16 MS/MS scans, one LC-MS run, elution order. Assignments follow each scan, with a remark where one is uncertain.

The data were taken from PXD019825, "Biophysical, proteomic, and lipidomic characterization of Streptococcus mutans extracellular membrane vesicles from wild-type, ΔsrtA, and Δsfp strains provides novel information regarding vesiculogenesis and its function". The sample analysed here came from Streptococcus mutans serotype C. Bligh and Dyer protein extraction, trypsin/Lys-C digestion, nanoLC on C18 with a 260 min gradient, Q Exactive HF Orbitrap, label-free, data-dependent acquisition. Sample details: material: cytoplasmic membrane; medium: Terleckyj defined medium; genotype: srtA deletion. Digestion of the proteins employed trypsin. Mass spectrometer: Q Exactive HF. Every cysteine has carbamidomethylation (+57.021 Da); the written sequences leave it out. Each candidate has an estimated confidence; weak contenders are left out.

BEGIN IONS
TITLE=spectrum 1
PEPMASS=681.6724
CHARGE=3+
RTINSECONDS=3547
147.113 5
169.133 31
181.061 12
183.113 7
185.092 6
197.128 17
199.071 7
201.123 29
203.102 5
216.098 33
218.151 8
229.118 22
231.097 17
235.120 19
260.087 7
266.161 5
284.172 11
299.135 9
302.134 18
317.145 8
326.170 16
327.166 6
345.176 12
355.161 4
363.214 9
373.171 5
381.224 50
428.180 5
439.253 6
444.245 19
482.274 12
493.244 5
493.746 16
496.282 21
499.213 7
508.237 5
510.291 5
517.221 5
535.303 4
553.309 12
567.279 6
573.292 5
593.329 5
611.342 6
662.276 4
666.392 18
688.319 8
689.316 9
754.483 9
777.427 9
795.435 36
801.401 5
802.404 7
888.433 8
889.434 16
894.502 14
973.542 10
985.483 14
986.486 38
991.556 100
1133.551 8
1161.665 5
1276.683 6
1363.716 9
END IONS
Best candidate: SQTEAYSN(deam)GIPVELATPHK [98%]
Assignments: {"147.113": "y1", "284.172": "y2", "381.224": "y3", "482.274": "y4", "553.309": "y5", "666.392": "y6", "795.435": "y7", "894.502": "y8", "991.556": "y9", "496.282": "y9++", "1161.665": "y11", "1276.683": "y12", "1363.716": "y13", "216.098": "b2", "317.145": "b3", "517.221": "b5", "266.161": "y2-H2O", "363.214": "y3-H2O", "535.303": "y5-H2O", "777.427": "y7-H2O", "973.542": "y9-H2O", "199.071": "b2-NH3", "299.135": "b3-H2O", "428.180": "b4-H2O", "499.213": "b5-H2O", "662.276": "b6-H2O", "169.133": "int PV-CO", "197.128": "int PV", "201.123": "int VE-CO", "203.102": "int TE-CO", "229.118": "int VE", "231.097": "int TE", "235.120": "int PH", "260.087": "int SN(deam)G", "302.134": "int TEA", "326.170": "int PVE", "373.171": "int SN(deam)GI", "439.253": "int IPVE", "510.291": "int PVELA", "611.342": "int PVELAT"}

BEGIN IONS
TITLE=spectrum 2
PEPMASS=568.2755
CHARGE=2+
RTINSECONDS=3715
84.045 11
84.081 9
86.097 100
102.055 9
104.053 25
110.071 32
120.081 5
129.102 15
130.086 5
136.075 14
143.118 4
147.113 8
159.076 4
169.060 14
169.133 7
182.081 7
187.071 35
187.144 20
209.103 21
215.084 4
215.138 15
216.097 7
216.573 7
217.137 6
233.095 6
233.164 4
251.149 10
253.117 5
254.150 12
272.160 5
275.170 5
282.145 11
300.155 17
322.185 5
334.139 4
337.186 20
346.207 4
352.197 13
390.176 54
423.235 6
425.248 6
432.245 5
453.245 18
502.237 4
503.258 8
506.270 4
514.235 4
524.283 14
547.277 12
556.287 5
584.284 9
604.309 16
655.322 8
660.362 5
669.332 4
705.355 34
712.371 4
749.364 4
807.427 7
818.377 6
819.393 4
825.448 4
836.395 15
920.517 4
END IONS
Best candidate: EGLMTTIHAY [99%]
Assignments: {"182.081": "y1", "253.117": "y2", "390.176": "y3", "503.258": "y4", "604.309": "y5", "705.355": "y6", "836.395": "y7", "187.071": "b2", "300.155": "b3", "818.377": "y7-H2O", "169.060": "b2-H2O", "282.145": "b3-H2O", "514.235": "b5-H2O", "102.055": "a1", "159.076": "a2", "272.160": "a3", "187.144": "int TI-CO", "209.103": "int HA", "215.084": "int MT-H2O", "215.138": "int TI", "233.095": "int MT", "251.149": "int IH", "322.185": "int IHA", "352.197": "int TIH", "423.235": "int TIHA", "453.245": "int TTIH", "84.045": "E-H2O immonium", "86.097": "L/I immonium", "104.053": "M immonium", "110.071": "H immonium", "136.075": "Y immonium"}

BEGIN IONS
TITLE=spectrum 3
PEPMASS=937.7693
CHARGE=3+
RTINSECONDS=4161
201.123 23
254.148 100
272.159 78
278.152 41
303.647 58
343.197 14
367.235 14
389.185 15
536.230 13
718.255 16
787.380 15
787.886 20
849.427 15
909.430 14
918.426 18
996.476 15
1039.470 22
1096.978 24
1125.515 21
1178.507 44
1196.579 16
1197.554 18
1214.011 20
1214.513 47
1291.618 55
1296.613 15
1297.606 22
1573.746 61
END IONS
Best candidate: LASLAYDDQCTPANPRQ(deam)PYIEEMK [85%] / something else [15%]
Assignments: {"278.152": "y2", "536.230": "y4", "909.430": "y7", "1291.618": "y10", "1573.746": "y13", "787.380": "y13++", "1039.470": "y17++", "1096.978": "y18++", "1178.507": "y19++", "1214.011": "y20++", "272.159": "b3", "389.185": "y3-H2O", "254.148": "b3-H2O", "367.235": "b4-H2O", "201.123": "int SL", "343.197": "int ASLA", "787.886": "y13++ iso1", "1214.513": "y20++ iso1"}

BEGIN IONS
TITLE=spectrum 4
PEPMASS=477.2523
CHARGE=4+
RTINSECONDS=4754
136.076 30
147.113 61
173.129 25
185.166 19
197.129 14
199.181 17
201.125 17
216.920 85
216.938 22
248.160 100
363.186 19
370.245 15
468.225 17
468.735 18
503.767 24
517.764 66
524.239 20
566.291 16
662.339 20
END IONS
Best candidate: LKQIEGLDVPLGELDTK and a calcium ion in place of two protons (+37.947 Da), position not fixed by the fragments [90%]
Assignments: {"147.113": "y1", "248.160": "y2", "363.186": "y3", "662.339": "y6", "370.245": "b3", "468.225": "b8++", "517.764": "b9++", "566.291": "b10++", "197.129": "int VP"}

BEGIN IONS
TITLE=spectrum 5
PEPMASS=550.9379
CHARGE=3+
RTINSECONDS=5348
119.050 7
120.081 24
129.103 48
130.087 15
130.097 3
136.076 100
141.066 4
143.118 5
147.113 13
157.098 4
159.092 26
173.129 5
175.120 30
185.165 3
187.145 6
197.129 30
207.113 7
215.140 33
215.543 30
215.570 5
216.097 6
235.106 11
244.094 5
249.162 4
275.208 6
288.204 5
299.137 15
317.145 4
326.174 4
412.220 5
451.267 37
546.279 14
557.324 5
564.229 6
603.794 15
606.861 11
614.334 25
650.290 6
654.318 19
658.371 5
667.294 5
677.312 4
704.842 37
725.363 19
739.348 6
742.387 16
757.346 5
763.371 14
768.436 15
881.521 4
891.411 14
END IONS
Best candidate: ELTTDLVDQYYIR and a sodium ion in place of a proton (+21.982 Da), position not fixed by the fragments [90%]
Assignments: {"175.120": "y1", "288.204": "y2", "451.267": "y3", "614.334": "y4", "742.387": "y5", "546.279": "y8++", "603.794": "y9++", "654.318": "y10++", "704.842": "y11++", "725.363": "y5-NH3", "326.174": "b3-H2O", "891.411": "b8-H2O", "215.140": "a2", "136.076": "Y immonium"}

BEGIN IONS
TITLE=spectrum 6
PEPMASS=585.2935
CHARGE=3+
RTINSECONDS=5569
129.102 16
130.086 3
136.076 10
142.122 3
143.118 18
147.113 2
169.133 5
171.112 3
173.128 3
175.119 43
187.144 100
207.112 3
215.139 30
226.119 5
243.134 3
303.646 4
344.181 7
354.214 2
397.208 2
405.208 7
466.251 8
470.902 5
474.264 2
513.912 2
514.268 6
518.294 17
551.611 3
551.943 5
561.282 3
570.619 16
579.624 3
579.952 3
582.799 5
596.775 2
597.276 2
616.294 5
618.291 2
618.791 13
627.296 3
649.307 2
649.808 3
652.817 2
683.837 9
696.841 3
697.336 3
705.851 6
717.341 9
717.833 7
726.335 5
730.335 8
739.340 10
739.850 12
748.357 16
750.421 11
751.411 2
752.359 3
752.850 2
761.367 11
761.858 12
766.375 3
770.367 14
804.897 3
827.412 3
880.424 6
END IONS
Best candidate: unknown

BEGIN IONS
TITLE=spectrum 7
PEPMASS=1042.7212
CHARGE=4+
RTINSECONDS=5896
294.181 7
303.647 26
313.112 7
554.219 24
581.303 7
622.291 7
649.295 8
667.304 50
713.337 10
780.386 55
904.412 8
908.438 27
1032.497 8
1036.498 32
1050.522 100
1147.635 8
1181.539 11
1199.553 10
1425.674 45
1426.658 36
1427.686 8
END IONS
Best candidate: HATEDILQQYNTDNYTASDFTQANPYDPKEDTWFK at M+1 [75%] / HATEDILQQYNTDNYTASDFTQAN(deam)PYDPKEDTWFK [5%] / something else [20%]
The 1 Da shift has two readings: isotope or deamidation.
Assignments (best match): {"294.181": "y2", "581.303": "y4", "1050.522": "y8", "1425.674": "y11", "713.337": "y11++", "554.219": "b5", "667.304": "b6", "780.386": "b7", "908.438": "b8", "1036.498": "b9", "1199.553": "b10", "1032.497": "y8-H2O", "649.295": "b6-H2O", "1181.539": "b10-H2O"}

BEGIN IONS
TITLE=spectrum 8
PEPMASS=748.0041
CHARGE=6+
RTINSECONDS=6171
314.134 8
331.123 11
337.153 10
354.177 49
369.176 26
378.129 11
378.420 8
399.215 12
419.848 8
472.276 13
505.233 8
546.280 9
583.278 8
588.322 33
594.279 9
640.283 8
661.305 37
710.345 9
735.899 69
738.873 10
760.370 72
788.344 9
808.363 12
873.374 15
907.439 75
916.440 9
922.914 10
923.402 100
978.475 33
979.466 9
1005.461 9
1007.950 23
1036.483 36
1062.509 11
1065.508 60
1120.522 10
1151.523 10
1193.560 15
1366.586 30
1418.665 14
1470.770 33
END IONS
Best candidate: RQNFDFDLNESPEMPAAEPQQTQSSSEPQQSAFGDWNLR at M+1 [70%] / RQNFDFDLNESPEMPAAEPQ(deam)QTQSSSEPQQSAFGDWNLR [5%] / RQNFDFDLNESPEMPAAEPQQTQ(deam)SSSEPQQSAFGDWNLR [5%] / RQNFDFDLNESPEMPAAEPQQ(deam)TQSSSEPQQSAFGDWNLR [5%] / something else [15%]
The 1 Da shift has two readings: isotope or deamidation.
Assignments (best match): {"588.322": "y4", "760.370": "y6", "907.439": "y7", "978.475": "y8", "1065.508": "y9", "1193.560": "y10", "1418.665": "y12", "399.215": "b3", "546.280": "b4", "661.305": "b5", "808.363": "b6", "923.402": "b7", "1036.483": "b8", "640.283": "b10++", "1366.586": "b11", "788.344": "b13-NH3++", "314.134": "int ESP", "331.123": "int NES", "354.177": "int PQQ", "369.176": "int PAAE", "378.129": "int DFD", "583.278": "int PQQTQ"}

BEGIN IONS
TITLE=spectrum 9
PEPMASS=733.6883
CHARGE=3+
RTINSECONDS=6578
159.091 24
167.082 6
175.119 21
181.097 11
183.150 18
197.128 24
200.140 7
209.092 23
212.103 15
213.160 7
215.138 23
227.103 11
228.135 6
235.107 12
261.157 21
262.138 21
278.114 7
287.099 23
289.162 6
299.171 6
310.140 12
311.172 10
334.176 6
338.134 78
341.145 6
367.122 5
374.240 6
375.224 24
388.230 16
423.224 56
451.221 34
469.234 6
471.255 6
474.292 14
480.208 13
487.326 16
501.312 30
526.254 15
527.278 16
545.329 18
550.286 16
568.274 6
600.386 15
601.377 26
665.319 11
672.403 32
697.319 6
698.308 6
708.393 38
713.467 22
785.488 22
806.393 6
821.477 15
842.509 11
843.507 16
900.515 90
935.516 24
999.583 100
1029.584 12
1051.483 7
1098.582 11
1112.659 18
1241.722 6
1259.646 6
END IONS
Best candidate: N(deam)GNPIAEDSTTYNIYAVIDK [65%] / NGN(deam)PIAEDSTTYNIYAVIDK [30%]
The peaks do not settle the modification site.
Assignments (best match): {"262.138": "y2", "375.224": "y3", "474.292": "y4", "545.329": "y5", "708.393": "y6", "821.477": "y7", "935.516": "y8", "1098.582": "y9", "287.099": "b3", "568.274": "b6", "697.319": "b7", "367.122": "b4-NH3", "480.208": "b5-NH3"}

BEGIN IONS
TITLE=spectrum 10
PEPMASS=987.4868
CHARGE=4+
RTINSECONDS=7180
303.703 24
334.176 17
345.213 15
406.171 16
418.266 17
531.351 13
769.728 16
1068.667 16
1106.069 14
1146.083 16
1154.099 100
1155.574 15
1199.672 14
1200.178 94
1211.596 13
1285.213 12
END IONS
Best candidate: NYQWNQVSTYIQNPPYFENLTNTENKIDLSALK at M+1 [30%] / NYQWNQVSTYIQN(deam)PPYFENLTNTENKIDLSALK [15%] / NYQWN(deam)QVSTYIQNPPYFENLTNTENKIDLSALK [5%] / something else [50%]
The 1 Da shift has two readings: isotope or deamidation.
Assignments (best match): {"418.266": "y4", "531.351": "y5", "1154.099": "y20++", "769.728": "y20+++", "406.171": "b3"}

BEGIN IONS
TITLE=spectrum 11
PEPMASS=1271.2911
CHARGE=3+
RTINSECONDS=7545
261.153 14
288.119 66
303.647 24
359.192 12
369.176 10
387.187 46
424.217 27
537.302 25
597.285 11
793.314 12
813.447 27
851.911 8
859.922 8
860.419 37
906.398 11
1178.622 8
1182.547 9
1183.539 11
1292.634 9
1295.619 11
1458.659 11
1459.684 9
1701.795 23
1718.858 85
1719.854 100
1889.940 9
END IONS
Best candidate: TGEVINWNGYQLVVAM(ox)MGIPNTNDN(deam)HIYLLYNK [35%] / TGEVINWNGYQLVVAMM(ox)GIPNTNDN(deam)HIYLLYNK [35%] / something else [30%]
The peaks do not settle the modification site.
Assignments (best match): {"261.153": "y2", "424.217": "y3", "537.302": "y4", "813.447": "y6", "1178.622": "y9", "1719.854": "y14", "860.419": "y14++", "1889.940": "y16", "288.119": "b3", "387.187": "b4", "1701.795": "y14-H2O", "851.911": "y14-NH3++", "369.176": "b4-H2O", "597.285": "b6-NH3", "359.192": "a4"}

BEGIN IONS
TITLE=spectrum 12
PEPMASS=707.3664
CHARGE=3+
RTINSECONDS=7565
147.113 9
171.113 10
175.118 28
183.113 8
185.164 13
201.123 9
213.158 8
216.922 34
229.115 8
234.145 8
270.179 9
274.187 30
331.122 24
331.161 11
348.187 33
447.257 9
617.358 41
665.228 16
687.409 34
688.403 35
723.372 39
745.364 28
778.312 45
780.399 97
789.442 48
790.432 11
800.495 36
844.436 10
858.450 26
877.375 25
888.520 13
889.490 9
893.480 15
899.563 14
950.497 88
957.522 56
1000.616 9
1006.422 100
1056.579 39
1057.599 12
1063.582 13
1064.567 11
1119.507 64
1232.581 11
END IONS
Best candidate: SNDN(-nh3)HNIVELLVTAGIVNSK [25%] / SNDNHN(-nh3)IVELLVTAGIVNSK [25%] / SN(-nh3)DNHNIVELLVTAGIVNSK [25%] / something else [25%]
The peaks do not settle the modification site.
Assignments (best match): {"147.113": "y1", "234.145": "y2", "348.187": "y3", "447.257": "y4", "617.358": "y6", "688.403": "y7", "789.442": "y8", "888.520": "y9", "665.228": "b6", "778.312": "b7", "877.375": "b8", "1006.422": "b9", "1119.507": "b10", "1232.581": "b11", "331.161": "y3-NH3", "171.113": "int GI", "183.113": "int VT-H2O", "185.164": "int IV-CO", "201.123": "int VT", "213.158": "int IV", "270.179": "int GIV"}

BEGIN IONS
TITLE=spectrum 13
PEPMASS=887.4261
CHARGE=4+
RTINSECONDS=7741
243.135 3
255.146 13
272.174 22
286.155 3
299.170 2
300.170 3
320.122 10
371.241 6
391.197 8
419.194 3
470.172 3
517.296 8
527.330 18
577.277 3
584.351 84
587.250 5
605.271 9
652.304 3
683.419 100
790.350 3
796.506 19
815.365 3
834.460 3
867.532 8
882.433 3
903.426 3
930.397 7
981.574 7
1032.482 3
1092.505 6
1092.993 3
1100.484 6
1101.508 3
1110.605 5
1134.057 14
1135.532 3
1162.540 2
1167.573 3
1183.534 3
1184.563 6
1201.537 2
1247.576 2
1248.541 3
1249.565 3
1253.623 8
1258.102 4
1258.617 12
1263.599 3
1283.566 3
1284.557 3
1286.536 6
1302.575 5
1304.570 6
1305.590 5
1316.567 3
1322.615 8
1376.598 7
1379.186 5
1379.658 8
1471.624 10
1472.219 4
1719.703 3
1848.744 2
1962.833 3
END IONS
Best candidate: GQFGDVWIEFTPNEEGKGFEFENAIVGGVVPR plus a sodium ion in place of a proton (+21.982 Da), site not determined [40%] / something else [60%]
Assignments: {"272.174": "y2", "371.241": "y3", "527.330": "y5", "584.351": "y6", "683.419": "y7", "796.506": "y8", "867.532": "y9", "981.574": "y10", "1110.605": "y11", "1134.057": "y21++", "1184.563": "y22++", "1258.102": "y23++", "1322.615": "y24++", "1379.186": "y25++", "1472.219": "y26++", "790.350": "b7", "903.426": "b8", "1032.482": "b9", "1283.566": "b22++", "255.146": "y2-NH3", "587.250": "b6-NH3", "1162.540": "b10-NH3", "243.135": "int IE", "286.155": "int VW", "299.170": "int NAI", "300.170": "int WI", "320.122": "int FGD", "419.194": "int FGDV"}

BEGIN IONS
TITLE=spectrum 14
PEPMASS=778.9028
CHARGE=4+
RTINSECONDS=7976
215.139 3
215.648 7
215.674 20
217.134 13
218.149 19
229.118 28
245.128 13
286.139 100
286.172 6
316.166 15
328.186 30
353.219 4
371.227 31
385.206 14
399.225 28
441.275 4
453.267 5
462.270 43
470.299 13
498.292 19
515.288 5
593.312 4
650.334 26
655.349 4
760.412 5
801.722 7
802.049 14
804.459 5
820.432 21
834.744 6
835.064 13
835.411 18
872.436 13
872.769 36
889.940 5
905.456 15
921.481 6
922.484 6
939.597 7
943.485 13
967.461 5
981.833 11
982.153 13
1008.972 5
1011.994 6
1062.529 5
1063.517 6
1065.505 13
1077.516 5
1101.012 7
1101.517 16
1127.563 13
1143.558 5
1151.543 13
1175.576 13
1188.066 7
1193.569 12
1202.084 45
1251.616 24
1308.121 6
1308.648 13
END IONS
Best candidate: GLDIVIVTTANTDEESRELLTGLGMPFAK and a sodium ion in place of a proton (+21.982 Da), position not fixed by the fragments [90%]
Assignments: {"218.149": "y2", "462.270": "y4", "593.312": "y5", "650.334": "y6", "820.432": "y8", "921.481": "y9", "760.412": "y14++", "1065.505": "y19++", "1101.012": "y20++", "1151.543": "y21++", "1202.084": "y22++", "801.722": "y22+++", "1251.616": "y23++", "834.744": "y23+++", "872.436": "y24+++", "905.456": "y25+++", "286.139": "b3", "399.225": "b4", "498.292": "b5", "1175.576": "b22++", "1193.569": "y22-NH3++", "371.227": "a4", "470.299": "a5", "215.139": "int LT", "217.134": "int PF-CO", "229.118": "int LD", "245.128": "int PF", "316.166": "int PFA", "328.186": "int DIV", "802.049": "y22+++ iso1", "872.769": "y24+++ iso1", "922.484": "y9 iso1", "1101.517": "y20++ iso1"}

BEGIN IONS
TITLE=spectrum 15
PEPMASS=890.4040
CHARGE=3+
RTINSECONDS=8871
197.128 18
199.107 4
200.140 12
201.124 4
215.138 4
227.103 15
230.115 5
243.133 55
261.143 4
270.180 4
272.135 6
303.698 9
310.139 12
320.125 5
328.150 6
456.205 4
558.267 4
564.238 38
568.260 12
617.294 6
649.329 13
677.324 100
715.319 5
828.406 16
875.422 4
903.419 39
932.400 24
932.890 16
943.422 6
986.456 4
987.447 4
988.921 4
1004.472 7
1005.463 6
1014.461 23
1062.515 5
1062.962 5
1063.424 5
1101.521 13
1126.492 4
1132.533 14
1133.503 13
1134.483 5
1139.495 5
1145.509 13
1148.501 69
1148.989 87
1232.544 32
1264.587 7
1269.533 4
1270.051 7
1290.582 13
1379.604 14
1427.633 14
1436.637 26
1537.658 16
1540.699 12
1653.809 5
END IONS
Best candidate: RDYELPETQTGFSMADLFGDIEL with a sodium ion in place of a proton (+21.982 Da) (unlocalised) [90%]
Assignments: {"261.143": "y2", "568.260": "y5", "715.319": "y6", "828.406": "y7", "943.422": "y8", "1014.461": "y9", "1145.509": "y10", "1232.544": "y11", "1379.604": "y12", "1436.637": "y13", "1537.658": "y14", "272.135": "b2", "564.238": "b4", "677.324": "b5", "903.419": "b7", "1004.472": "b8", "1132.533": "b9", "617.294": "b10++", "1290.582": "b11", "1148.501": "b20++", "243.133": "y2-H2O", "986.456": "b8-H2O", "987.447": "b8-NH3", "1139.495": "b20-H2O++", "649.329": "a5", "875.422": "a7", "199.107": "int PE-CO", "227.103": "int PE", "310.139": "int PET-H2O", "328.150": "int PET", "456.205": "int PETQ"}

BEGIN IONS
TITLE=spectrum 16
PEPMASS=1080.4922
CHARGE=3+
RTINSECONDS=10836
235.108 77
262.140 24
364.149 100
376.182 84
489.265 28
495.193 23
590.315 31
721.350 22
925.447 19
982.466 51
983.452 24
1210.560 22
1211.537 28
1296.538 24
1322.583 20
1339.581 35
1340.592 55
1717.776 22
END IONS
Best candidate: SFEMLENDAQMILTYLENN(deam)GGFMTLNDK [75%] / SFEMLENDAQMILTYLEN(deam)NGGFMTLNDK [20%]
The peaks do not settle the modification site.
Assignments (best match): {"262.140": "y2", "376.182": "y3", "489.265": "y4", "590.315": "y5", "721.350": "y6", "925.447": "y8", "982.466": "y9", "1211.537": "y11", "1340.592": "y12", "1717.776": "y15", "235.108": "b2", "364.149": "b3", "495.193": "b4", "1296.538": "b11", "1322.583": "y12-H2O"}